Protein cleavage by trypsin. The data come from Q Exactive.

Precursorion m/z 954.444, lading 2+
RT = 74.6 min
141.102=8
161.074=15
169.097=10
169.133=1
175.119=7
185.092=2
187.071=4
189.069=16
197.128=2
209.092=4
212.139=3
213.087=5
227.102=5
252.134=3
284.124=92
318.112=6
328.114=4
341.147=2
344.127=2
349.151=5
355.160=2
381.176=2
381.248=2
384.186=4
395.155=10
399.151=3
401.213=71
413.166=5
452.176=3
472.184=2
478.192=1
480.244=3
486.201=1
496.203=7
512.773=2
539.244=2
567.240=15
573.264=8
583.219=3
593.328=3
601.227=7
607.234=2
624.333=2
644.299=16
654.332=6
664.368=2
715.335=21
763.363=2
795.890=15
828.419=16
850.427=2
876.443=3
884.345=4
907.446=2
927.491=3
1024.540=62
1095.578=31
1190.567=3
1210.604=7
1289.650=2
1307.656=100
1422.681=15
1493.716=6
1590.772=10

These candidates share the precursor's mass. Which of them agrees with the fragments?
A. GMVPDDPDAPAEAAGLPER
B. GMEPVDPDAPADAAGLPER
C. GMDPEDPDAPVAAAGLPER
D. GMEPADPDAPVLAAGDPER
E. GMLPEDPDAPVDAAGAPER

Option D: GMEPADPDAPVLAAGDPER. b and y ions that find a matching peak: 3 for A, 8 for B, 3 for C, 22 for D and 3 for E.

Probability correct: 99%
Peak annotations: y1 at 175.119, y3 at 401.213, y5 at 573.264, y6 at 644.299, y7 at 715.335, y8 at 828.419, y9 at 927.491, y10 at 1024.540, y10++ at 512.773, y11 at 1095.578, y12 at 1210.604, y13 at 1307.656, y13++ at 654.332, y14 at 1422.681, y15 at 1493.716, y16 at 1590.772, y16++ at 795.890, b2 at 189.069, b3 at 318.112, b5 at 486.201, b6 at 601.227, b9 at 884.345, y3-NH3 at 384.186, y13-H2O at 1289.650, b6-H2O at 583.219, a2 at 161.074, int(PA-CO) at 141.102, int(PA) at 169.097, int(PV-CO) at 169.133, int(DP-CO) at 185.092, int(AD) at 187.071, int(PV) at 197.128, int(EP-H2O) at 209.092, int(DP) at 213.087, int(EP) at 227.102, int(PAD) at 284.124, int(DPD) at 328.114, int(AGDP) at 341.147, int(PADP) at 381.176, int(APVL) at 381.248, int(ADPD) at 399.151, int(EPAD) at 413.166, int(PDAPV) at 480.244, int(PADPD) at 496.203, int(PADPDA) at 567.240, int(PDAPVL) at 593.328